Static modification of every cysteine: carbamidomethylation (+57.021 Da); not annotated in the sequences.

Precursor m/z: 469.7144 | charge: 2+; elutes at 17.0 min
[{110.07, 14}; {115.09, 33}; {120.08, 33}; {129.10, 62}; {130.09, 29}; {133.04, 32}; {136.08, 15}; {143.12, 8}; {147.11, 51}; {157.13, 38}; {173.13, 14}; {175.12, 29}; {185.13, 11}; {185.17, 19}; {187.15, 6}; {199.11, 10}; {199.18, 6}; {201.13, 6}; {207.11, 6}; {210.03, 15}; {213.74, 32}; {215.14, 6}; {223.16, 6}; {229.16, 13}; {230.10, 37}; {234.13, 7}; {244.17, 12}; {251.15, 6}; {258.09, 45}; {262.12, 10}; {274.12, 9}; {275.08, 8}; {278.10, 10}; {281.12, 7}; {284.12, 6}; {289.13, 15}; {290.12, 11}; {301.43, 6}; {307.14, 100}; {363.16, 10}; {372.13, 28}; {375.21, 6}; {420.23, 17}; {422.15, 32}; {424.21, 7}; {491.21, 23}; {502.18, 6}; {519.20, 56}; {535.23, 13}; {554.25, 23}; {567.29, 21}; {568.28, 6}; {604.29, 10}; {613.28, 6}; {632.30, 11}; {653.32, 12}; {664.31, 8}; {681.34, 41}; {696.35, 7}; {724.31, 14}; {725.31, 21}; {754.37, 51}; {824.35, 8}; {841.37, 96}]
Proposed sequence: PCNFICK
ID confidence: likely, 75%
Close rivals: PCNFLCK, long shot, 25%
The I/L forms fit the peaks equally well.
Marked peaks for the leading candidate: 120.08 -> imm. F, 129.10 -> y1-H2O, 130.09 -> y1-NH3, 133.04 -> imm. C(cam), 147.11 -> y1, 230.10 -> a2, 234.13 -> int(NF-CO), 258.09 -> b2, 262.12 -> int(NF), 274.12 -> int(IC), 275.08 -> int(CN), 289.13 -> y2-H2O, 290.12 -> y2-NH3, 307.14 -> y2, 372.13 -> b3, 420.23 -> y3, 422.15 -> int(CNF), 491.21 -> a4, 502.18 -> b4-NH3, 519.20 -> b4, 535.23 -> int(CNFI), 567.29 -> y4, 664.31 -> y5-NH3, 681.34 -> y5, 824.35 -> y6-NH3, 841.37 -> y6

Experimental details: The sample comes from Danio rerio. Protease for the digest: trypsin. Recorded with HCD fragmentation (instrument: Q Exactive HF).